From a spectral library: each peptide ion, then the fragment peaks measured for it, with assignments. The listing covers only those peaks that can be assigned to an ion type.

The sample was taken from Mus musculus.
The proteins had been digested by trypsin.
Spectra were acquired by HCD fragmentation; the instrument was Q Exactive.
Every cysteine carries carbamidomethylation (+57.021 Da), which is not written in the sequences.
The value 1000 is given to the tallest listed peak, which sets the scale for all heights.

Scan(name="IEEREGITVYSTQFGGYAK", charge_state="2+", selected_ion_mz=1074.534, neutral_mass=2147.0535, mz=[2002.966,2001.979,1930.910,1767.861,1653.810,1506.732,1491.747,1378.694,1321.649,1277.648,1260.620,1190.605,1121.531,1065.534,1027.539,958.469,953.472,928.469,888.957,871.436,827.426,770.383,657.323,642.325,528.280,495.258,438.237,381.214,349.152,218.151], i=[97,62,214,168,99,299,61,76,153,214,94,410,299,373,343,216,1000,161,224,80,267,67,92,300,70,336,238,196,58,343], annotation=["b18 isotope","b18","b17","b16","b14","b13","y14","b12","y12","b11","b11-NH3","b10","y10","p-H2O^2","b9","y9","y17^2","b8","y16^2","y8","b7","y7","b5","y6","b4","y5","y4","y3","int GGYA","y2"])
Conf.: 99%